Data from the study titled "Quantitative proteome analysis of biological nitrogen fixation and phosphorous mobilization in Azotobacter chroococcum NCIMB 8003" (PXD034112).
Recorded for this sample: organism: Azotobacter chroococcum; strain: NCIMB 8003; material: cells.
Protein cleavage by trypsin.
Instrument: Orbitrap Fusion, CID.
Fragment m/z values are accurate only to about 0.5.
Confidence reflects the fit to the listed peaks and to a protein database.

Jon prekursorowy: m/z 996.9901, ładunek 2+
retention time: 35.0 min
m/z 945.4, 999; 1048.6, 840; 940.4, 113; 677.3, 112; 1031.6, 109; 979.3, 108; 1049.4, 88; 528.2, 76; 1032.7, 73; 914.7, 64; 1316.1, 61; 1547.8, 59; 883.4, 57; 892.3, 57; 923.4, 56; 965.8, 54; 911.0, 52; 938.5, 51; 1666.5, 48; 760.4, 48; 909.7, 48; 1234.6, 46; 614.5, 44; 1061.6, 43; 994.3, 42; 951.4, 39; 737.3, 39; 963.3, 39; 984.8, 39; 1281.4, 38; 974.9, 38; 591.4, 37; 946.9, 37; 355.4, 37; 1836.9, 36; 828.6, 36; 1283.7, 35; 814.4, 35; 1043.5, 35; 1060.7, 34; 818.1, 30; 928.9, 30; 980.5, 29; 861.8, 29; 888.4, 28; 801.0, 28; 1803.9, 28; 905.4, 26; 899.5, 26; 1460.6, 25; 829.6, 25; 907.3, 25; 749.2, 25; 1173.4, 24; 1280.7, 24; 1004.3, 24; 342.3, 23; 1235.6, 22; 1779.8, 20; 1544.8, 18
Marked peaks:
y8: 888.4
y9: 945.4
y10: 1060.7
y18: 1779.8
y19: 1836.9
b7: 677.3
b11: 1048.6
b13: 1234.6
y10-NH3: 1043.5
b11-NH3: 1031.6
a10: 905.4
b11-NH3 M+1: 1032.7
b13 M+1: 1235.6
Possible sequences:
* RGTAGFSANADGEQNVVSGR (90%)
Calculated mass: 1991.9409 Da
Precursor mass error: +12.4 ppm
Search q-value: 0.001
Observed mass: 1991.966 Da
Residues the ladder does not order: T3-S7, A8-A10, Q14-R20